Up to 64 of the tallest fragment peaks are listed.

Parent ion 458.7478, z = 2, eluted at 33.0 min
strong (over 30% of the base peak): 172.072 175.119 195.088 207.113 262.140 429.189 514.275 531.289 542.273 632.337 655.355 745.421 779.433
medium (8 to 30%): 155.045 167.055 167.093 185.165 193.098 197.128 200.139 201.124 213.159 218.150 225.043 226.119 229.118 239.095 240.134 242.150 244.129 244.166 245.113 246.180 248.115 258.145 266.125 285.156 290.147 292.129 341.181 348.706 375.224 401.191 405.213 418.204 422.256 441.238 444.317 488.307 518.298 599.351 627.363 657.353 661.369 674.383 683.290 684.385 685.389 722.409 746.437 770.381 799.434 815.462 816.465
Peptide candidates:
1) HGAYLLDK - almost certain, 99%
Modifications: none | Share of listed intensity explained: 44% | Bond coverage: 7 of 7 | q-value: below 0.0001 | Observed mass: 915.481 Da | Order taken from the database: none
Peak identities: 262.14 y2+, 375.22 y3+, 488.31 y4+, 722.41 y6+, 779.43 y7+, 195.09 b2+, 266.13 b3+, 429.19 b4+, 542.27 b5+, 655.36 b6+, 770.38 b7+, 244.13 y2-H2O+, 245.11 y2-NH3+, 248.12 b3-H2O+, 167.09 a2+, 401.19 a4+, 514.28 a5+, 627.36 a6+, 292.13 int(GAY), 405.21 int(GAYL)
Another precursor seems to contribute: GNLTLQDR (2+), giving 172.07 b2+, 175.12 y1+, 285.16 b3+, 290.15 y2+, 418.20 y3+, 531.29 y4+, 632.34 y5+, 745.42 y6+

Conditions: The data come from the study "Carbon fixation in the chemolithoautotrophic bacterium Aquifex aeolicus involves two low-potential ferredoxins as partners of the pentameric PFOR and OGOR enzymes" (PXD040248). Sample: Aquifex aeolicus. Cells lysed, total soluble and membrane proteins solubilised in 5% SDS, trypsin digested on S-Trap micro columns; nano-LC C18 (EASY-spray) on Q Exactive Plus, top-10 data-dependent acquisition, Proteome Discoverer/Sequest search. Digested with trypsin. Which fragmentation method? HCD.